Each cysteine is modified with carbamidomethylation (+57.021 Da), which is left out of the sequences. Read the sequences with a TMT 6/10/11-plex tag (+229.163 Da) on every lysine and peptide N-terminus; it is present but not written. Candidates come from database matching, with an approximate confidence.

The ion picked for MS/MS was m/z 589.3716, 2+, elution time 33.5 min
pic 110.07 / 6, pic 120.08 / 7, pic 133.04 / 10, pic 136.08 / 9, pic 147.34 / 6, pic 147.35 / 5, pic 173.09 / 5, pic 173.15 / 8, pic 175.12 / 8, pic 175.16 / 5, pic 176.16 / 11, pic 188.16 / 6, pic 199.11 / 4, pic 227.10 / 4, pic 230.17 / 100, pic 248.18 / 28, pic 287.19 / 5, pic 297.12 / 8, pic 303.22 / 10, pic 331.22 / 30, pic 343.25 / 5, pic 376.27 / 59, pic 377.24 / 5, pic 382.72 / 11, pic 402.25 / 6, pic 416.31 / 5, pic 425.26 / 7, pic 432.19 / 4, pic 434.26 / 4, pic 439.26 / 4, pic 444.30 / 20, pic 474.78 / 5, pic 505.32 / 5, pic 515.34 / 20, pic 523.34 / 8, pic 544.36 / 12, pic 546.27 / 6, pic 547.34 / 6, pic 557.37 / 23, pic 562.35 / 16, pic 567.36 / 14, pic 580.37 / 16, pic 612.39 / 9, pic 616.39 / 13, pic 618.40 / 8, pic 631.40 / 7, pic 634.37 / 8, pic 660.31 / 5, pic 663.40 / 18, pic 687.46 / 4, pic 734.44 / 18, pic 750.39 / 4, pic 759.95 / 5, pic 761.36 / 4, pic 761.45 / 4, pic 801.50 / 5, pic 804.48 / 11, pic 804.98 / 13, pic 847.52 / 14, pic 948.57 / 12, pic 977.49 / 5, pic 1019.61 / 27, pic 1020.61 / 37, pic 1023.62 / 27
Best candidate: FGLSPAK
Match confidence: strong, 95%
Mods: only the fixed ones | Monoisotopic mass: 1176.7272 Da | Error: +1.2 ppm | Share of listed intensity explained: 29% | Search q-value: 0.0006 | Protein: Glycolate oxidase iron-sulfur subunit (DQK91_10495, A0A6P1ZFR7) | Taxon: Oceanidesulfovibrio marinus | Observed mass: 1176.729 Da
Peak assignments: intact tag (230.17); y1 (376.27); precursor-H2O²⁺ (580.37); y3 (544.36); b4 (634.37); y4 (631.40); immonium F (120.08); b3 (547.34); b1 (377.24); y6 (801.50); b2 (434.26)

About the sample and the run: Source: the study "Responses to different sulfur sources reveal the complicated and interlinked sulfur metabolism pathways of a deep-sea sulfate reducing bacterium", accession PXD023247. Derived from Oceanidesulfovibrio marinus. Sample conditions: run type: fraction series; strain: CS1; material: cells. The proteins were cleaved with trypsin. Peptides were fragmented with HCD and the spectra were recorded on Q Exactive Plus.